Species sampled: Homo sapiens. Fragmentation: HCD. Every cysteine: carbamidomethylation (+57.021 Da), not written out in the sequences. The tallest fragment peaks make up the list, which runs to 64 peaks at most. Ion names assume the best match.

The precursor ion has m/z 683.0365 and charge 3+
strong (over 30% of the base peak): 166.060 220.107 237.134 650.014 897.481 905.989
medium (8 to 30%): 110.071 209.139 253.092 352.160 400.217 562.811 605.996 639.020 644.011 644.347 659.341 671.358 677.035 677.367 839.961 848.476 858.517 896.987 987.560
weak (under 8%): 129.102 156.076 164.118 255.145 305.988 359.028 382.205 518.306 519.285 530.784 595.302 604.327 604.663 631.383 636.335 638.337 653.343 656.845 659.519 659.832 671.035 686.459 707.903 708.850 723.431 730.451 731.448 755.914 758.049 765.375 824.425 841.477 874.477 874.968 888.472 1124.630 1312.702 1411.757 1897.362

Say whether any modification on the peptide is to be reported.
None to report.

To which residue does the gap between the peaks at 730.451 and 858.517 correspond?
Between the peaks lies a gap of 128.066, matching glutamine (Q), for which the residue mass is 128.059.

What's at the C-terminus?
N (asparagine).

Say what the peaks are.
y4 518.306; y5 631.383; y6 730.451; y7 858.517; y8 987.560; y9 1124.630; y9++ 562.811; y11 1312.702; y11++ 656.845; y12 1411.757; y13++ 755.914; y15++ 848.476; y16++ 905.989; y17+++ 650.014; b2 237.134; b3 352.160; b6 636.335; b10++ 530.784; b11++ 595.302; b12++ 659.341; y7-NH3 841.477; y10-H2O++ 604.327; y15-NH3++ 839.961; y16-H2O++ 896.987; y16-NH3++ 897.481; a2 209.139; parent-H2O+++ 677.035; parent-NH3+++ 677.367; int(HD) 253.092; int(DGKV) 400.217; imm. H 110.071

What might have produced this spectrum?
VHDGKVVSTHEQVLRTKN (99%)